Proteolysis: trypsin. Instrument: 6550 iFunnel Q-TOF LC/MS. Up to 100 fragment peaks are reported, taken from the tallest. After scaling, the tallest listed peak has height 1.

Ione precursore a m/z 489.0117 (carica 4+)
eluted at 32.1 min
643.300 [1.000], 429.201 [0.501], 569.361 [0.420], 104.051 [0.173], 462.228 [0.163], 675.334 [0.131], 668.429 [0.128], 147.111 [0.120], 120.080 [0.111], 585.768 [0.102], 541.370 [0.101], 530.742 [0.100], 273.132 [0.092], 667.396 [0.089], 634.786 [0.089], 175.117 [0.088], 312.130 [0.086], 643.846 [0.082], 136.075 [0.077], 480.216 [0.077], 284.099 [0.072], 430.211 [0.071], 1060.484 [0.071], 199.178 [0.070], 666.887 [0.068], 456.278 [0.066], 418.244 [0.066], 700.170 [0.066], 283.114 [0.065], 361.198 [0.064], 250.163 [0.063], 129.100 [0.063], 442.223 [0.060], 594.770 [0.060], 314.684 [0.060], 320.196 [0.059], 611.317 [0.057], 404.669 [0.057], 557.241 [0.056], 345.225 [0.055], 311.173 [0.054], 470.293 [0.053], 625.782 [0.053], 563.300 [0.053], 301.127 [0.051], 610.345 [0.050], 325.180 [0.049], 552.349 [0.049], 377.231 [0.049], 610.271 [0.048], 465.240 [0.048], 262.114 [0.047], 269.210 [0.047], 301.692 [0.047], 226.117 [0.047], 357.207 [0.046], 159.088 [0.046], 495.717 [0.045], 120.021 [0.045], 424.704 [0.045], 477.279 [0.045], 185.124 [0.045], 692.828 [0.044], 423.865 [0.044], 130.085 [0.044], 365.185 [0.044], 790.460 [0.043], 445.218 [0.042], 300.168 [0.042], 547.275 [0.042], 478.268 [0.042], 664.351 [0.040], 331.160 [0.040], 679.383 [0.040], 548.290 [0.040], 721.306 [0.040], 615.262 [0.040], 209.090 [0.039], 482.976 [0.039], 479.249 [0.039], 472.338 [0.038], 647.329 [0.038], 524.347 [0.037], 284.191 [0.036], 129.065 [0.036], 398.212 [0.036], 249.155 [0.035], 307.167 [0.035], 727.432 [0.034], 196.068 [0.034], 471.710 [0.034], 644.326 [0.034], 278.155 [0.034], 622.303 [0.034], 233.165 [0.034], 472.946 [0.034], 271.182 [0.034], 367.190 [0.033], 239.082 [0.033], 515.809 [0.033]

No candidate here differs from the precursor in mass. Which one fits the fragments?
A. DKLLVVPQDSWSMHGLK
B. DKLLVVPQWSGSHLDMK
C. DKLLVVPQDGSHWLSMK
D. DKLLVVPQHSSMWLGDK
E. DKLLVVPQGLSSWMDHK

The answer is C.

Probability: 0.99
Assignments: imm(M) 104.05, y1-H2O+ 129.10, y1-NH3+ 130.09, y1+ 147.11, imm(W) 159.09, b2-H2O+ 226.12, y2+ 278.16, internal-WL 300.17, b3+ 357.21, y3+ 365.19, y11+++ 429.20, y12+++ 462.23, b4+ 470.29, y4+ 478.27, y9++ 530.74, a5+ 541.37, b5-NH3+ 552.35, b5+ 569.36, y10-H2O++ 585.77, y10++ 594.77, y11-NH3++ 634.79, y11++ 643.30, y5-NH3+ 647.33, y5+ 664.35, b6+ 668.43, y12++ 692.83, y9+ 1060.48